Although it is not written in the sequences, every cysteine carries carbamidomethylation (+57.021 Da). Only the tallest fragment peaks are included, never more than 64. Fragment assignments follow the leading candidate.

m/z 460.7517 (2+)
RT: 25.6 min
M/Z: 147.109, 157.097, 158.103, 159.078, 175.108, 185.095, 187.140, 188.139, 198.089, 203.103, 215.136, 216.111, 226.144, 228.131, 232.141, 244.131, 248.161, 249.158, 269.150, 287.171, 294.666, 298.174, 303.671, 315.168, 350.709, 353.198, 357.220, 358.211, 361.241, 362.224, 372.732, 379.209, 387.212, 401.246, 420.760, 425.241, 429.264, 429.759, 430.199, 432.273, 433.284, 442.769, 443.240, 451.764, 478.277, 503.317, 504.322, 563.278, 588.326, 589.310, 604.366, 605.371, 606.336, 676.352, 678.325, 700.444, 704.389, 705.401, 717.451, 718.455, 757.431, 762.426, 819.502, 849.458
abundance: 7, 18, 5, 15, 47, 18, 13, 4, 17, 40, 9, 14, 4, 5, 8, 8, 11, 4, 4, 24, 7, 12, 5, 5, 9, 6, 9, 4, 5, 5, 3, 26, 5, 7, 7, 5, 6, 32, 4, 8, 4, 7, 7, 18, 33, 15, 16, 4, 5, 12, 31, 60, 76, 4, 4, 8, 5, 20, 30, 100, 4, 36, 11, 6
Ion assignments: 232.141 = y(2), 379.209 = y(3), 478.277 = y(4), 606.336 = y(5), 303.671 = y(5)++, 705.401 = y(6), 762.426 = y(7), 849.458 = y(8), 159.078 = b(2), 315.168 = b(4), 589.310 = y(5)-NH3, 198.089 = b(3)-H2O, 287.171 = a(4), 244.131 = SGV internal
Matches:
- ASGVQVFGR	high
Calculated mass: 919.4876 Da | Mass error: +1.4 ppm | Intensity explained: 30% | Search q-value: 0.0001 | Taxon: Toxoplasma gondii | Observed mass: 919.489 Da | Stretches of unproven order: G8-R9

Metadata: This one is from Toxoplasma gondii ME49. The sample: extract: streptavidin enrichment of biotinylated proteins, in-gel tryptic digest. enzyme=trypsin.